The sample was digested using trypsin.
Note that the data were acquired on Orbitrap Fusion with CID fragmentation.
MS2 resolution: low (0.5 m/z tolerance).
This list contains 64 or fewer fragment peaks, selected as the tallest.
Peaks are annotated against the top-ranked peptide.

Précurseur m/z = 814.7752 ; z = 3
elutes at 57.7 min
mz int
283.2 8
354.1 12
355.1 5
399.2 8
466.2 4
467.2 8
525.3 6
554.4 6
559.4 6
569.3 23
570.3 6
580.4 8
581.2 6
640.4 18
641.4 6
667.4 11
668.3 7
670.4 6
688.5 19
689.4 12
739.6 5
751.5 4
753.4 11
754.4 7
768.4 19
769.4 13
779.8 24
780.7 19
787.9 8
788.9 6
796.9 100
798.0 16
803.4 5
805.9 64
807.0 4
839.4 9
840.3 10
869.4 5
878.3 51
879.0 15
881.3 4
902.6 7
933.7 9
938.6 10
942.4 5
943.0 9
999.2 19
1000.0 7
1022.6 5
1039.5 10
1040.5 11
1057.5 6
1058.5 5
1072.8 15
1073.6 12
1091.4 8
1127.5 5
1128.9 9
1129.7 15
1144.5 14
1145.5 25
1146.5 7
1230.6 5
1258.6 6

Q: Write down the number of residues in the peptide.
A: Residue count: 22.

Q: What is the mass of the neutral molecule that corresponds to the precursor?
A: Neutral mass = 3 × (m/z − 1.00728) = 2441.304 Da.

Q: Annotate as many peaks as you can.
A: y3 (399.2) | b5 (559.4) | y5 (569.3) | y5 iso1 (570.3) | y6 (640.4) | y6 iso1 (641.4) | b6-H2O (670.4) | b6 (688.5) | y7 or b13(2+) (753.4) | y16(2+) (878.3) | y17-H2O(2+) (933.7) | y9 (938.6) | y18(2+) (999.2) | b19(2+) (1022.6) | y19(2+) (1072.8) | b20(2+) (1091.4) | y11 (1230.6)

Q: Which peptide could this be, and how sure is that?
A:
1) GKLFLEPGQEIYEGQLAGIHSR 0.99

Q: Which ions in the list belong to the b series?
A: b5, b6, b19 and b20.

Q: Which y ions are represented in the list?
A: y3, y5, y6, y9, y11, y16, y18 and y19.